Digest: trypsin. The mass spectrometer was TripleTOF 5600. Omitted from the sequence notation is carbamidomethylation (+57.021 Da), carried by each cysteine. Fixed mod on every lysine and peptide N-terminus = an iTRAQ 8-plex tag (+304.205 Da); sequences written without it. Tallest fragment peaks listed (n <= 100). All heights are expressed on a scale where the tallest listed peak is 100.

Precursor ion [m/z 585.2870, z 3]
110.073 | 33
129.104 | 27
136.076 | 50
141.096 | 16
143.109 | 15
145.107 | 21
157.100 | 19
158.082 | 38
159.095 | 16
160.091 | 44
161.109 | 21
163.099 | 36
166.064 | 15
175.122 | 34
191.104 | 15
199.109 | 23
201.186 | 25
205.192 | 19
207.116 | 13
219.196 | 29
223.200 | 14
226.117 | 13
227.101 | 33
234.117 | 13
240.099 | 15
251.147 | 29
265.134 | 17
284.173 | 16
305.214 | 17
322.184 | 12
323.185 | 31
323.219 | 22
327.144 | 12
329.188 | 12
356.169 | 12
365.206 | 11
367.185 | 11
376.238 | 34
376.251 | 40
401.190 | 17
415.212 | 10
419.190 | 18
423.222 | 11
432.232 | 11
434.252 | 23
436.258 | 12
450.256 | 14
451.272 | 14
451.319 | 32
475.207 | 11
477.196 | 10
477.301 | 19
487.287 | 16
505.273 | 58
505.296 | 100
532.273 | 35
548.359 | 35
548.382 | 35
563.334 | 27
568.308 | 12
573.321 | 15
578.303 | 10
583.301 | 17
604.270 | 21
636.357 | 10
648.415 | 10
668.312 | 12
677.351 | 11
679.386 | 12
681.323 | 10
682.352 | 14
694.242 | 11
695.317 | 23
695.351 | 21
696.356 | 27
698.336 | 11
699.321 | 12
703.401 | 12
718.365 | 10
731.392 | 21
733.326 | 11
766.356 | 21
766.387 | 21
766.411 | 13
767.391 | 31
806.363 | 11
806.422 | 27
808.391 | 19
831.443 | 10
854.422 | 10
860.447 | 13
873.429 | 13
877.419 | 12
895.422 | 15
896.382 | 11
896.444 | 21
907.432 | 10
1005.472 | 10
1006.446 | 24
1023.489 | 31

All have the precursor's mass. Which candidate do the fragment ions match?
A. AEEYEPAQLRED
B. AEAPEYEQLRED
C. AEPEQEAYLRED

C, that is, AEPEQEAYLRED.

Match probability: 99%
Fragment ions: 419.190 -> y3; 532.273 -> y4; 695.351 -> y5; 766.387 -> y6; 895.422 -> y7; 1023.489 -> y8; 376.251 -> b1; 505.296 -> b2; 731.392 -> b4; 877.419 -> y7-H2O; 1005.472 -> y8-H2O; 1006.446 -> y8-NH3; 487.287 -> b2-H2O; 477.301 -> a2; 703.401 -> a4; 136.076 -> immonium Y; 305.214 -> intact tag